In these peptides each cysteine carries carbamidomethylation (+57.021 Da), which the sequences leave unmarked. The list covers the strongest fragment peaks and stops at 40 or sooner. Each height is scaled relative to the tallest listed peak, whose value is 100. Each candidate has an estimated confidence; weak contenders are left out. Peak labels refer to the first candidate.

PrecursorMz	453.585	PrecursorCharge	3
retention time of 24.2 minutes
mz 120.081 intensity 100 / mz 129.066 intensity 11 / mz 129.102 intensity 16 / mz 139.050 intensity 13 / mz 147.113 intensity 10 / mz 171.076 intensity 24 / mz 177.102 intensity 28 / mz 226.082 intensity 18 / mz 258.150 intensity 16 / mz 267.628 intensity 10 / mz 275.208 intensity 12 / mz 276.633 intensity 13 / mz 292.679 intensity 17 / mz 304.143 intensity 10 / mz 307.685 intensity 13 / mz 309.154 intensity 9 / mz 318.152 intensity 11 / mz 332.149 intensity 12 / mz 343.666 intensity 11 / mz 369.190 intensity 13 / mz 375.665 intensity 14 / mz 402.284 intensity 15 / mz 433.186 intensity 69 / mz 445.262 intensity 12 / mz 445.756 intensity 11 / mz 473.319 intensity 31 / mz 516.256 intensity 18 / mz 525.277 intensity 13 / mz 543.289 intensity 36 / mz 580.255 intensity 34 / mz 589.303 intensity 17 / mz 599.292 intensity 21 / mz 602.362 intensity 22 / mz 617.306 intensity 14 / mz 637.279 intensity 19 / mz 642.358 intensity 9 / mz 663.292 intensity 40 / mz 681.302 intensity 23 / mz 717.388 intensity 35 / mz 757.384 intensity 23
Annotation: 543.289 b5 | 717.388 y6 | 473.319 y4 | 757.384 b7 | 602.362 y5 | 292.679 y5-H2O^2 | 129.102 y1-H2O | 402.284 y3 | 525.277 b5-H2O | 147.113 y1 | 642.358 b6
Call: GDRLTVDEAVRK
Estimated probability: 99%
Formula: C56H99N19O20; Calculated mass: 1357.7314 Da; Backbone bonds with an ion: 6 of 11; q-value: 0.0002; Protein match: Plectin (PLEC, A0A3Q1MRS3); Location: 3904-3915; Observed mass: 1357.733 Da; Stretches of unproven order: G1-T5, V10-R11

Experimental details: This sample is of Bos taurus origin. Experimental condition: material: lens cortex (laser capture microdissected). The proteins were cleaved with trypsin. Measured on Q Exactive Plus (HCD).